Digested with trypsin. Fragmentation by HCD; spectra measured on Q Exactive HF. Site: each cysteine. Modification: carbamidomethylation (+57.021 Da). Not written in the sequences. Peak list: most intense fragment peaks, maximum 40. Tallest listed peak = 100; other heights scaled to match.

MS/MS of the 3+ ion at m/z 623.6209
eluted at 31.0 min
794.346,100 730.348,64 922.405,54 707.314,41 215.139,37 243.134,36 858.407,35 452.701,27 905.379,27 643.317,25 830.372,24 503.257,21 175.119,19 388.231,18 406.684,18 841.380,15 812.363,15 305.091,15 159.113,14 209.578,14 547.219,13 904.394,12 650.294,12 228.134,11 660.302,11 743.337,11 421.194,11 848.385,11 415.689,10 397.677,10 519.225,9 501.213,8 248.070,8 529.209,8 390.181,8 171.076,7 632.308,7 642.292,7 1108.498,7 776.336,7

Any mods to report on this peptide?
Yes. Mods: oxidation on M13.

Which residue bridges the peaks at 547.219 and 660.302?
With a residue mass of 113.084, leucine or isoleucine (L/I) matches the gap of 113.083.

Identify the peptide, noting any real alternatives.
{"LESCGLTSVQSGM(+15.99)DNVR": 0.99}

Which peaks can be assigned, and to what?
794.346 y7
730.348 y7-CH4SO
922.405 y8
707.314 y6
215.139 a2
243.134 b2
858.407 y8-CH4SO
452.701 y8-H2O++
905.379 y8-NH3
643.317 y6-CH4SO
830.372 b8-H2O
503.257 y4
175.119 y1
388.231 y3
305.091 int. SCG
547.219 b5
904.394 y8-H2O
650.294 y5
228.134 int. VQ
660.302 b6
743.337 b7-H2O
848.385 b8
397.677 y7++
519.225 a5
248.070 int. SC
529.209 b5-H2O
632.308 a6
642.292 b6-H2O
1108.498 y10
776.336 y7-H2O

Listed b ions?
b2, b5, b6 and b8.